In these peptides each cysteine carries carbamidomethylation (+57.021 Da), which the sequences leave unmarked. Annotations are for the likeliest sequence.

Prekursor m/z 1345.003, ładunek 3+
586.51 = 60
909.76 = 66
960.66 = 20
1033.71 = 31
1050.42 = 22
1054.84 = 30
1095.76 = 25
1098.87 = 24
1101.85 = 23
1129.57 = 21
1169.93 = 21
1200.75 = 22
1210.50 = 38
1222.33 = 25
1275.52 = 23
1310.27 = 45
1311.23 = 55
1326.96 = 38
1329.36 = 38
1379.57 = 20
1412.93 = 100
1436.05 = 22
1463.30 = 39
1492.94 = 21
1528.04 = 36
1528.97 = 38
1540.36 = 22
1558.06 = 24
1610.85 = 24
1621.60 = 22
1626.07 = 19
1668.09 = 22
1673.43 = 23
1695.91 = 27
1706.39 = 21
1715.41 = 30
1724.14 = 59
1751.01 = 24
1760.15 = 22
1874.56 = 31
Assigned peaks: 586.51 is y5+, 909.76 is y8+, 1200.75 is y10+, 1311.23 is b24++, 1329.36 is y24++, 1412.93 is y12+, 1492.94 is y27++ or a14+, 1528.04 is y13+, 1528.97 is y13+ M+1, 1668.09 is b30++, 1715.41 is b31-H2O++, 1724.14 is b31++
Sequence: LSTNEQFQTLITSGHSEFN[Deamidated]LSGLDPDQYPLLPQVSR [medium]
Neutral mass: 4031.987 Da

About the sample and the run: Sample organism: Staphylococcus aureus subsp. aureus str. Newman. Sample details: strain: Newman; material: cells; medium: chemically defined medium without methionine; treatment: methionine addition after methionine deprivation; dose: 10 mM methionine; time: 240 min after methionine addition; method: Orbitrap Elite, label-free. Proteins were proteolysed with trypsin. The fragments were produced by CID. Fragments were measured at unit resolution, so match them within 0.5 m/z.